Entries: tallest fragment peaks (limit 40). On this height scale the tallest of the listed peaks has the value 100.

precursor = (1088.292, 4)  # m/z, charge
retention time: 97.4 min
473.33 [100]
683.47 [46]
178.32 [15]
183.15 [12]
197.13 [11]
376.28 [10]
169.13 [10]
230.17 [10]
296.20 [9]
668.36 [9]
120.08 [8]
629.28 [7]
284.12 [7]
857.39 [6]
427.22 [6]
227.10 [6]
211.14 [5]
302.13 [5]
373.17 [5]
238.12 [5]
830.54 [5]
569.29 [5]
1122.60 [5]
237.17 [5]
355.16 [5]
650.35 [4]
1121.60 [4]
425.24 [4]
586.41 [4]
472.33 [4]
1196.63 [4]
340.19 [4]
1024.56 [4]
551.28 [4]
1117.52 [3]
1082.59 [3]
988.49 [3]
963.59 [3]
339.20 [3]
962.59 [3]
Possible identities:
  ETAAPVVPELSSDIDSSNFDDIEDDK(tmt)GDVETFPIPK(tmt)	90%
Share of listed intensity explained: 84%
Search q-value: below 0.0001
Taxon: Homo sapiens
Observed mass: 4349.139 Da
Residues whose order the peaks leave open: E1-A3, P5-V6, P8-I22, E23-T31
Peak identities: 376.28 is y1, 473.33 is y2, 237.17 is y2(2+), 586.41 is y3, 683.47 is y4, 830.54 is y5, 1024.56 is y14(2+), 302.13 is b3, 373.17 is b4, 569.29 is b6, 668.36 is b7, 284.12 is b3-H2O, 355.16 is b4-H2O, 551.28 is b6-H2O, 650.35 is b7-H2O, 169.13 is int PV-CO, 183.15 is int PI-CO, 197.13 is int PV, 211.14 is int PI, 227.10 is int PE, 296.20 is int PVV, 339.20 is int AAPV, 340.19 is int PEL, 425.24 is int VVPE, 427.22 is int PELS, 629.28 is int PELSSD, 120.08 is immonium F, 230.17 is tag ion

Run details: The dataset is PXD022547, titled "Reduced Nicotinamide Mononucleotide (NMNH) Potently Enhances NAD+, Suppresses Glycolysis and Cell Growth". Source organism: Homo sapiens. Sample details: material: cultured cells. The proteins underwent trypsin digestion. Mass spectrometer: Orbitrap Fusion Lumos. Fragmentation method: HCD.